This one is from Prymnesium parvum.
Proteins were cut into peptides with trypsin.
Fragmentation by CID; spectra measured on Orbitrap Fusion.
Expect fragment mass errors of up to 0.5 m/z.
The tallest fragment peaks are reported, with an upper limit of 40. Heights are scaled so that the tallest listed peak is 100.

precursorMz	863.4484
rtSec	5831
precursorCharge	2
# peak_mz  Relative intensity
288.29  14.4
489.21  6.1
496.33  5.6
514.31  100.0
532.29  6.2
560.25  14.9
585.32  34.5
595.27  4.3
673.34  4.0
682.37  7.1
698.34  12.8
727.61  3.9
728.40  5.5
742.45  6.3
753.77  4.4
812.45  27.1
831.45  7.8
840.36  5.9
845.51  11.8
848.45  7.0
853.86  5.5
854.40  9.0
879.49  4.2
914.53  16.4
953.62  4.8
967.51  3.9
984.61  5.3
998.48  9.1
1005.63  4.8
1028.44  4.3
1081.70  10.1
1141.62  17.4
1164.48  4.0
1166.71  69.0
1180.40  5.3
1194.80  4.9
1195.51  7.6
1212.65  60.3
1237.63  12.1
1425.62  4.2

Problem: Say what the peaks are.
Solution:
288.29: y2
489.21: b4
496.33: y4-H2O
514.31: y4
532.29: a5
560.25: b5
585.32: y5
698.34: y6
728.40: b7
812.45: y7
854.40: prec-H2O^2
914.53: b8
998.48: y8
1028.44: b9
1141.62: b10
1166.71: y10
1195.51: b11-NH3
1212.65: b11
1237.63: y11

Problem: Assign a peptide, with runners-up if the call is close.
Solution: VIEM[Oxidation]APAWNLAPELR
P(correct): 99%

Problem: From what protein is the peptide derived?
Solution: pyruvate carboxylase (AB1Y20_022075, A0AB34JG84), residues 308 to 322.

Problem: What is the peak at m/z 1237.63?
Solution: For m/z 1237.63, the assignment is y11: the last 11 residues (APAWNLAPELR), charge 1+.

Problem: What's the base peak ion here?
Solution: m/z 514.31 is y4: the last 4 residues (PELR), charge 1+.

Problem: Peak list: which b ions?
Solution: b4, b5, b7, b8, b9, b10 and b11.